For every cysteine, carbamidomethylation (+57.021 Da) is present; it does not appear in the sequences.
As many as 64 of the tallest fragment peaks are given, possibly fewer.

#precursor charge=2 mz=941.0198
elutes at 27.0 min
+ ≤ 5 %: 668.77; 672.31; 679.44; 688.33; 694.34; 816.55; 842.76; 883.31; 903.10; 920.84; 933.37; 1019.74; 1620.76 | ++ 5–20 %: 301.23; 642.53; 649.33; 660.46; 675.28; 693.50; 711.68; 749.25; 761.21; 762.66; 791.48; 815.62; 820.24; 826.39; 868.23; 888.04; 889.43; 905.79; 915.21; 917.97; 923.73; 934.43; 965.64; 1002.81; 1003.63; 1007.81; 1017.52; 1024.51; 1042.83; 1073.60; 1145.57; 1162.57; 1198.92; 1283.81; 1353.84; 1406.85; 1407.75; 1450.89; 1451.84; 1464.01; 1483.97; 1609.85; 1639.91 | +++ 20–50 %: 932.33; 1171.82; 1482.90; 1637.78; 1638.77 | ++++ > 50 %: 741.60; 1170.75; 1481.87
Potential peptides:
- SVNVPTIPGVEKPITSDK 0.90
Mods: none
Chemical formula: C83H141N21O28
Monoisotopic mass: 1880.0255 Da
Precursor error: -0.2 ppm
Cleavages seen: 6 of 17
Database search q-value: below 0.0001
Annotation:
  660.46 y6
  1073.60 y10
  1170.75 y11
  1283.81 y12
  1481.87 y14
  741.60 y14++
  301.23 b3
  1464.01 y14-H2O
  693.50 b7-H2O
  791.48 b8-NH3
  932.33 prec-H2O++
  694.34 b7-H2O M+1
  1171.82 y11 M+1
  1482.90 y14 M+1

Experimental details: Material from Eubacterium limosum was analysed. The digesting enzyme was trypsin. Instrument | Orbitrap Fusion. Fragment masses are of low resolution, good to about 0.5 m/z.